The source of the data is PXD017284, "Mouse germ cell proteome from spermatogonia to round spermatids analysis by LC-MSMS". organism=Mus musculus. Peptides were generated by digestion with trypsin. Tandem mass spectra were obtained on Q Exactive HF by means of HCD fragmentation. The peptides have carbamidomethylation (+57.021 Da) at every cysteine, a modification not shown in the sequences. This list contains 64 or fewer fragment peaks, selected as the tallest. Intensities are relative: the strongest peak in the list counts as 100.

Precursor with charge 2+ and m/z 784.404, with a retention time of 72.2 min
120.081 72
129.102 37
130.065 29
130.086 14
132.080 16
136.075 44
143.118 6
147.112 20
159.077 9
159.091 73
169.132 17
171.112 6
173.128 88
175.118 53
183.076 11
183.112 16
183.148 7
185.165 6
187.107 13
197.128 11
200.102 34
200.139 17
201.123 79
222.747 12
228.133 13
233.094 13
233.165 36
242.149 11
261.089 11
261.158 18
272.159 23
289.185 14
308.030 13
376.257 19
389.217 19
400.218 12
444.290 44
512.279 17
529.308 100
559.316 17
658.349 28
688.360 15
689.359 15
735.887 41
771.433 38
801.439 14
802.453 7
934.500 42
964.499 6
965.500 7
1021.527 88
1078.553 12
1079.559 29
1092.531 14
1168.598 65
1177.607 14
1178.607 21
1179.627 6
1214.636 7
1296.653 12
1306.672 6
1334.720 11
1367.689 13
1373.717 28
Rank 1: SLAQFSYLEPGSIR 99%
Elemental formula: C71H110N18O22
Calculated mass: 1566.8042 Da
Matched intensity: 51%
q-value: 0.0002
From protein: DNA polymerase epsilon catalytic subunit A (Pole, Q9WVF7)
Position in protein: 1471-1484
Neutral mass: 1566.793 Da
Residues whose order the peaks leave open: S1-L2, P10-I13
Annotation: 120.081 immonium F; 136.075 immonium Y; 173.128 a2; 175.118 y1; 183.112 b2-H2O; 200.102 internal AQ; 201.123 b2; 272.159 b3; 400.218 b4; 512.279 y5-NH3; 529.308 y5; 658.349 y6; 771.433 y7; 934.500 y8; 1021.527 y9; 1168.598 y10; 1296.653 y11; 1367.689 y12